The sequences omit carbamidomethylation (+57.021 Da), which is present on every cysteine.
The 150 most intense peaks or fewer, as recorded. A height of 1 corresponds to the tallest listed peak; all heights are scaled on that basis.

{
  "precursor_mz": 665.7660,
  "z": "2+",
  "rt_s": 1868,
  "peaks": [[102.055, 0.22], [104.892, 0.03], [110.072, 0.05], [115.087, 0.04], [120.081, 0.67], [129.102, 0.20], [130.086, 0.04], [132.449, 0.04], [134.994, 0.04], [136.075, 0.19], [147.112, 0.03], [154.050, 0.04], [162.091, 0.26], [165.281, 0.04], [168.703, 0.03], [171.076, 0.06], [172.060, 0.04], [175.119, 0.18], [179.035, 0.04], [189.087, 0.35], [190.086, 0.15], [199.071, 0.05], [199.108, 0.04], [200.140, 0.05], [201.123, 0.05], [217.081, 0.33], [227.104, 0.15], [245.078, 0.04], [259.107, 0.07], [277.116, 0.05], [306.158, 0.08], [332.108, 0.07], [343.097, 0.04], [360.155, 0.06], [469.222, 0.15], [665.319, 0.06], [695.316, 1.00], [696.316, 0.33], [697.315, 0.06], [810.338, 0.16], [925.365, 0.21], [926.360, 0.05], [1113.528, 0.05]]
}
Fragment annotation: 175.12 y1, 306.16 y2, 469.22 y3, 695.32 y5, 810.34 y6, 925.37 y7, 190.09 b1, 277.12 b2, 259.11 b2-H2O, 162.09 a1, 189.09 internal-SE-CO, 199.07 internal-SE-H2O, 199.11 internal-PE-CO, 217.08 internal-SE, 227.10 internal-PE, 245.08 internal-ED, 332.11 internal-SED, 102.06 imm E, 120.08 imm F, 136.08 imm Y, 696.32 y5+i, 697.32 y5+2i
Matches:
1) (ac)-FSEDDPEYMR	0.99
PTMs: acetylation on the N-terminus; Formula: C57H79N13O22S; Monoisotopic mass: 1329.5183 Da; Precursor mass error: -0.7 ppm; Backbone bonds with an ion: 8 of 9; From protein: Beta-adducin (ADD2, P35612); Position in protein: 24-33; Taxon: Homo sapiens; Stretches of unproven order: P6-E7

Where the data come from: Taxon: Homo sapiens. Recorded for this sample: run type: fraction series; material: post-mortem brain tissue; clinical group: dementia; fraction: ERLIC fraction 19. Proteolysis was carried out with trypsin. The spectra were recorded with HCD fragmentation.